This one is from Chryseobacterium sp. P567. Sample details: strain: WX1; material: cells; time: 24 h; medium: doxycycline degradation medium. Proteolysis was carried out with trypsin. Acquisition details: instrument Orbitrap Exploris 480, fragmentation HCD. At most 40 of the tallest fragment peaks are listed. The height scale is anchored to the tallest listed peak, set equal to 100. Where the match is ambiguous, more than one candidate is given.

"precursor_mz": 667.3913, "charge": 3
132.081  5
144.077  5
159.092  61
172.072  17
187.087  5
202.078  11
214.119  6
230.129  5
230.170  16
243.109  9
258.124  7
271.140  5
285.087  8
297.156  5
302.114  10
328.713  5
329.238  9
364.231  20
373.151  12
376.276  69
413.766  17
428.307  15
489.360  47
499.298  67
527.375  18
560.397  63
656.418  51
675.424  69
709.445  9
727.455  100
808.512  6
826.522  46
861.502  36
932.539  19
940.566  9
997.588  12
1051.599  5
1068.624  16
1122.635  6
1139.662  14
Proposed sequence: [TMT6plex]-VVVEAVNGAAWDALK[TMT6plex] - 99%
Modified residues: a TMT 6/10/11-plex tag on the N-terminus and a TMT 6/10/11-plex tag on K15
Chemical formula: C86[13C]8H152N20[15N]2O25
Matched intensity: 84%
Bonds covered: 14 of 14
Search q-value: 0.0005
Residues the ladder does not order: none
Peak assignments:
- internal NG-CO, 144.077
- W immonium, 159.092
- internal NG, 172.072
- internal VN, 214.119
- internal AW-CO, 230.129
- cleaved tag, 230.170
- internal NGA, 243.109
- internal AW, 258.124
- internal VNG, 271.140
- internal WD, 302.114
- b1, 329.238
- internal AWD, 373.151
- y1, 376.276
- b2, 428.307
- y2, 489.360
- b3, 527.375
- y3, 560.397
- b4, 656.418
- y4, 675.424
- b5-H2O, 709.445
- b5, 727.455
- b6-H2O, 808.512
- b6, 826.522
- y5, 861.502
- y6, 932.539
- b7, 940.566
- b8, 997.588
- b9-NH3, 1051.599
- b9, 1068.624
- b10-NH3, 1122.635
- b10, 1139.662